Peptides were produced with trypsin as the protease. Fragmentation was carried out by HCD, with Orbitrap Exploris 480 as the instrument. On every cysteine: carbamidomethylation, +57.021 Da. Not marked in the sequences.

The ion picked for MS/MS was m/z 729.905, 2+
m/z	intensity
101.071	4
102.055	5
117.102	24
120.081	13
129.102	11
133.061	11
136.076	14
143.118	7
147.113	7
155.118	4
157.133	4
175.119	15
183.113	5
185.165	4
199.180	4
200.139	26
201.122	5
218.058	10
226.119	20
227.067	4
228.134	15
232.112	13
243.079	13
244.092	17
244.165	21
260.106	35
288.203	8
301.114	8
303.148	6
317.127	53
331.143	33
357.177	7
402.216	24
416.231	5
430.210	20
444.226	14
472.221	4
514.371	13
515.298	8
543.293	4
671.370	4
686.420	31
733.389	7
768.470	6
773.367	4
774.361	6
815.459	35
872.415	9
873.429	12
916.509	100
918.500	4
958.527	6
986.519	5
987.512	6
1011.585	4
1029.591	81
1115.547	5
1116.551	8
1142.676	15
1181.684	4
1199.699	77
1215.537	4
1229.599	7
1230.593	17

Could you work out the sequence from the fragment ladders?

From precursor m/z 729.905 and charge 2+, the neutral mass comes to 1457.795 Da.

The y series goes from the C-terminus, and its starting value is water plus a proton (19.018):
y1 175.119: +156.101 = R
y2 288.203: +113.084 = L/I
y4 514.371: +226.168 = a mass that would fit L/I + L/I
y6 686.420: +172.049 = a gap that fits D + G (order open)
y7 815.459: +129.039 = E
y8 916.509: +101.050 = T
y9 1029.591: +113.082 = L/I
y10 1142.676: +113.085 = L/I
y11 1199.699: +57.023 = G
MH+ minus the last y ion: 259.10 = a gap that fits C(+57.02) + V, or M + Q (order open)

b ions read from the N-terminal end; the starting point is a proton (1.007):
b2 260.106: +259.099 = a gap that fits C(+57.02) + V, or M + Q (order open)
b3 317.127: +57.021 = G
b4 430.210: +113.083 = L/I
b5 543.293: +113.083 = L/I

These singly charged ions give only part of the sequence: [gap 259.099]GLLTE[gap 172.049][gap 226.168]LR. Any L could be I.

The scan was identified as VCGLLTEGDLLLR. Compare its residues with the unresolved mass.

259.099 = VC[+57.0215] (calculated 259.099)
172.049 = GD (calculated 172.048)
226.168 = LL (calculated 226.168)
Its calculated mass is 1457.791 Da, and the precursor gives 1457.795.

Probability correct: 99%
Annotation: 102.055 [imm(E)], 175.119 [y1], 218.058 [CG internal], 232.112 [a2], 260.106 [b2], 288.203 [y2], 317.127 [b3], 331.143 [CGL internal], 402.216 [a4], 430.210 [b4], 444.226 [CGLL internal], 514.371 [y4], 515.298 [y9²⁺], 543.293 [b5], 686.420 [y6], 815.459 [y7], 916.509 [y8], 1011.585 [y9-H2O], 1029.591 [y9], 1142.676 [y10], 1181.684 [y11-H2O], 1199.699 [y11]